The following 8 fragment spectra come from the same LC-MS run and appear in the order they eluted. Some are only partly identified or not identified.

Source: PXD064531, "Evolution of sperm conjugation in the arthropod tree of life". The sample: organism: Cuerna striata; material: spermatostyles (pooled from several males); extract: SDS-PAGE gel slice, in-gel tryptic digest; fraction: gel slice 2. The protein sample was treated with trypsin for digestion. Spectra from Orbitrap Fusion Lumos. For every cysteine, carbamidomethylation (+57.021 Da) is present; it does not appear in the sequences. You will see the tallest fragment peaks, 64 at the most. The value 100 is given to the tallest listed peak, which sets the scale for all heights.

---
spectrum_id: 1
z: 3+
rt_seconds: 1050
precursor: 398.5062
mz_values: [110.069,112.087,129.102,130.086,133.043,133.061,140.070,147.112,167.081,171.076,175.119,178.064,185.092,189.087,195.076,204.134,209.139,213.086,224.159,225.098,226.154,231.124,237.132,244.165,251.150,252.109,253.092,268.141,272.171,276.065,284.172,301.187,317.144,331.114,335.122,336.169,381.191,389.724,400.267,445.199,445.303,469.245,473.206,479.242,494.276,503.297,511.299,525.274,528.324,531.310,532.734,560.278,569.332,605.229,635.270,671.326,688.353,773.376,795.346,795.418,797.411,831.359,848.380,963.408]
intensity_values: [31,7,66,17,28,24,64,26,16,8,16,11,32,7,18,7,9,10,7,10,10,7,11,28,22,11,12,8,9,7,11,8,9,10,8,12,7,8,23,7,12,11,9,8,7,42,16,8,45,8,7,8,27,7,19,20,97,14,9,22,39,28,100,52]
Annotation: none
Leading candidate: not identified

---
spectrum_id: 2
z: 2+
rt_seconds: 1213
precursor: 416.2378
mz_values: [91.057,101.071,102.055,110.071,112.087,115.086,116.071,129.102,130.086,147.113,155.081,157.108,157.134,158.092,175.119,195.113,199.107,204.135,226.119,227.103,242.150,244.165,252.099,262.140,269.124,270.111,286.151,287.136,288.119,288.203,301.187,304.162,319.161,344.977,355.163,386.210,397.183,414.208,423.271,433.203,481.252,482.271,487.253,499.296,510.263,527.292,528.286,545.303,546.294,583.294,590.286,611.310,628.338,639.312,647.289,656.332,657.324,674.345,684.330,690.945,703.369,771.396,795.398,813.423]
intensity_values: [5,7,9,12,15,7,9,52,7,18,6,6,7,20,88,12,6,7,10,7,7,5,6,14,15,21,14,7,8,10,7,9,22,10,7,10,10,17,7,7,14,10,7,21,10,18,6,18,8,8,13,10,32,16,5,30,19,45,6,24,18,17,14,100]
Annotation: y1 = 175.12, y2 = 304.16, y5 = 590.29, y6 = 703.37, y1-H2O = 157.11, y1-NH3 = 158.09, y2-H2O = 286.15, y2-NH3 = 287.14, imm. E = 102.06, imm. R-NH3 = 112.09
Leading candidate: KLTNAER
Certainty: more likely than not

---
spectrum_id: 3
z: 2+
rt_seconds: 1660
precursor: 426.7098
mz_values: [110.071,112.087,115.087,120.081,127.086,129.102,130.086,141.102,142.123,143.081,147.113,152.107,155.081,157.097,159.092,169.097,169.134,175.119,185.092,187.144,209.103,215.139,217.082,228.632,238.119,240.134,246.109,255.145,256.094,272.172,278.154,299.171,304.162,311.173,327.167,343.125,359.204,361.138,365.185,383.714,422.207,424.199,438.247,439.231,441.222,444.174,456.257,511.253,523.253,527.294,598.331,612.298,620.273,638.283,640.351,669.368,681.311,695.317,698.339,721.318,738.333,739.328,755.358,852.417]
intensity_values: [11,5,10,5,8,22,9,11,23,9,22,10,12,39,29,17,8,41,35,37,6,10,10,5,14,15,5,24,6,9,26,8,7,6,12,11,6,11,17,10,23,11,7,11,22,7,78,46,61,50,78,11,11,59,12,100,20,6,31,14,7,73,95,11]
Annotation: y1 = 147.11, y6 = 638.28, y7 = 739.33, b2 = 215.14, y1-H2O = 129.10, y1-NH3 = 130.09, y6-H2O = 620.27, y7-H2O = 721.32, a2 = 187.14, precursor = 852.42
Leading candidate: ITSGMESK
Certainty: about even

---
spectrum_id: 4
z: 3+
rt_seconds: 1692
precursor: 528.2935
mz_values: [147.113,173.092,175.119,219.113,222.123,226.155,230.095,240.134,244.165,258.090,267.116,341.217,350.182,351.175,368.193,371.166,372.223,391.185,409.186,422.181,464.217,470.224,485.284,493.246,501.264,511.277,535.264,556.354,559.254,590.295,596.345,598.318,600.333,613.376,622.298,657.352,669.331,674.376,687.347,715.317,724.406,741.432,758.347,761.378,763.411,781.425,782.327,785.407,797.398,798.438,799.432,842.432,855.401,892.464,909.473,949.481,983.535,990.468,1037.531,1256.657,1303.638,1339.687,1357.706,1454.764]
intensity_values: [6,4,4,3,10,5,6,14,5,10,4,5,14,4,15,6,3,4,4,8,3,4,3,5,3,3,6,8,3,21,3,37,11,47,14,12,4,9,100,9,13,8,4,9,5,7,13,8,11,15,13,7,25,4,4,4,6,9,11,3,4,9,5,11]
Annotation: none
Leading candidate: not identified

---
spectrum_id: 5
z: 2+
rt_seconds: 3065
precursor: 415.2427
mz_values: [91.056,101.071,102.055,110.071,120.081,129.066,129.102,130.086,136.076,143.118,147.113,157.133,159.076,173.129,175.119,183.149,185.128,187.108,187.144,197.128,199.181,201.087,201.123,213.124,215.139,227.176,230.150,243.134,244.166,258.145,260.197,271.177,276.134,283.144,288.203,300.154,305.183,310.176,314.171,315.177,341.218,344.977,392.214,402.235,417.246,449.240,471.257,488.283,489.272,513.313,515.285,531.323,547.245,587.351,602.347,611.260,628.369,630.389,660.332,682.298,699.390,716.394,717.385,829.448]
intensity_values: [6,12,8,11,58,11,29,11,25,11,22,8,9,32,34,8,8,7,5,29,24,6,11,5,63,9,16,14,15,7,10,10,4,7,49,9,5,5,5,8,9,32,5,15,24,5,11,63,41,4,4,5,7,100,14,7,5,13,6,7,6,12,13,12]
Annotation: y1 = 147.11, y3 = 305.18, y4 = 392.21, y5 = 489.27, y6 = 602.35, b3 = 341.22, y1-H2O = 129.10, y1-NH3 = 130.09, y2-NH3 = 187.11, y5-H2O = 471.26
Leading candidate: NLLPSTGK
Certainty: highly likely
Alternatives: EIVAEIR (less likely)
More than one peptide fits the precursor and some of the fragments.
Modifications: none
Calculated mass: 828.4705 Da
Error: +0.4 ppm
Backbone bonds with an ion: 5 of 7

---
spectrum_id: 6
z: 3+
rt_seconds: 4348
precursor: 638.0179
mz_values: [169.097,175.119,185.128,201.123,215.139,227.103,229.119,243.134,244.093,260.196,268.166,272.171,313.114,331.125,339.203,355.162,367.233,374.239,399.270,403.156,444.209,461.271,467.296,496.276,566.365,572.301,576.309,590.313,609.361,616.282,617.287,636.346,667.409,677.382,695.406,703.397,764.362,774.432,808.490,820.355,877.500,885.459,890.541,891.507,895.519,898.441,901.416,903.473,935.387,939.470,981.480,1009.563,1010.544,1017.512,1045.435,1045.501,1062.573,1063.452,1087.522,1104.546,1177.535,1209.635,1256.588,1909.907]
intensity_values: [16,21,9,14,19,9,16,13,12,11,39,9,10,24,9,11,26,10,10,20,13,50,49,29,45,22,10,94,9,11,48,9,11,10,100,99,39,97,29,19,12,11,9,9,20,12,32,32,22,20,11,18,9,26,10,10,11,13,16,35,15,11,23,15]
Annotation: none
Leading candidate: no confident match

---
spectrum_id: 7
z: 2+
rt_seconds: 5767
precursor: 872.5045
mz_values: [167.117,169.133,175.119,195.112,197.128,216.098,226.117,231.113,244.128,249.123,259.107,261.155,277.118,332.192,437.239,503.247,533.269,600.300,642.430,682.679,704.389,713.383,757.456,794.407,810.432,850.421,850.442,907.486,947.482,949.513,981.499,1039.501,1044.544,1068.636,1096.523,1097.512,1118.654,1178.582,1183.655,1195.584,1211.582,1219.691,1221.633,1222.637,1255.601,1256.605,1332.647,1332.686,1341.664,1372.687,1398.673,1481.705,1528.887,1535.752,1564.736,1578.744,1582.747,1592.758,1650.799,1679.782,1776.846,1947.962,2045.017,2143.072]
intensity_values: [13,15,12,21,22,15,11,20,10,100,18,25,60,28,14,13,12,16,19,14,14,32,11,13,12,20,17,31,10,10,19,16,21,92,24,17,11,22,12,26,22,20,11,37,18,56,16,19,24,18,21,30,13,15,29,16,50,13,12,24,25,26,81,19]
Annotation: y11 = 1118.65, y12 = 1219.69, y15 = 1528.89, b2 = 216.10, b8-NH3 = 794.41
Leading candidate: SQPVLTGQVFLGGSILK
Certainty: less likely

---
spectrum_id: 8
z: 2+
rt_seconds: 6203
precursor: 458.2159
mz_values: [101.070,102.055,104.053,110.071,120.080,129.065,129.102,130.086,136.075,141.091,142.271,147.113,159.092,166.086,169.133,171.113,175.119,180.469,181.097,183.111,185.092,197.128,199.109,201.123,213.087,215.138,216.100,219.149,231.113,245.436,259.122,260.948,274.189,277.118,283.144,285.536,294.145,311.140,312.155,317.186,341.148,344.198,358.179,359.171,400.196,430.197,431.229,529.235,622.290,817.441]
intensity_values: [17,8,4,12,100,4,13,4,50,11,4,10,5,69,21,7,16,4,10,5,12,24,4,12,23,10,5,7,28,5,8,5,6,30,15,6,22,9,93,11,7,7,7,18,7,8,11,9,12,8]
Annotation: none
Leading candidate: no peptide assigned